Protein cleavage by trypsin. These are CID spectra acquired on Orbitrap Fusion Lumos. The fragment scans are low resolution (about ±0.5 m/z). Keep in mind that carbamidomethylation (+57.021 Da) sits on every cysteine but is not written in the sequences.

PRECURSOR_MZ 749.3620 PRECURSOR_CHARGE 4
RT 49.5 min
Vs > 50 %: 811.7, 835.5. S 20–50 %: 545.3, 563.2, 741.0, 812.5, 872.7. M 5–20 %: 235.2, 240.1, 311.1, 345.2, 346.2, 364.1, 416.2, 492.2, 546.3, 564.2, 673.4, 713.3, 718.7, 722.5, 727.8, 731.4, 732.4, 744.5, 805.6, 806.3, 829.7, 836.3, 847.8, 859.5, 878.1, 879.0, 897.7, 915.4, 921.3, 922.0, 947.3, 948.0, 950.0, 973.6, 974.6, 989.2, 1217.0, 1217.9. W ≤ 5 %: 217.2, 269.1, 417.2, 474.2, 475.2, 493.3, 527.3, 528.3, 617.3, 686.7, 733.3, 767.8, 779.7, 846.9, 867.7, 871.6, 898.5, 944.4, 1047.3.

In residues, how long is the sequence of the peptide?
Number of residues: 27.

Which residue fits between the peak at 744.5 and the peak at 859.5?
Gap of 115.0 observed, consistent with residue mass 115.0 for aspartate (D).

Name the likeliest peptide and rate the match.
FSEQAPGNASIVTASHHTWNDAQWIAR
Estimated confidence: 0.99

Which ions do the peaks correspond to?
217.2 is b2-18 | 235.2 is b2 | 346.2 is b3-18 | 364.1 is b3 | 474.2 is b4-18 | 475.2 is b4-17 | 492.2 is b4 | 493.3 is b4 13C | 527.3 is y4-18 | 528.3 is y4-17 | 545.3 is y4 | 563.2 is b5 | 564.2 is b5 13C | 673.4 is y5 | 744.5 is y6 | 811.7 is y13^2 or y22^3 | 835.5 is y23^3 | 846.9 is y14^2 | 859.5 is y7 | 878.1 is y24^3 | 897.7 is y15^2 | 947.3 is y16^2 | 950.0 is y26^3 | 973.6 is y8 | 1047.3 is y18^2

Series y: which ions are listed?
y4, y5, y6, y7, y8, y14, y15, y16, y18, y23, y24 and y26.

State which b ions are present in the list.
b2, b3, b4 and b5.

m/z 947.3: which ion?
The peak at m/z 947.3 is the ion y16^2, which here means the last 16 residues (VTASHHTWNDAQWIAR), charge 2+.

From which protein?
1,4-alpha-glucan branching enzyme GlgB (glgB, A0A9X5LV47), residues 116 to 142 (not unique: other genes encoding it, 1).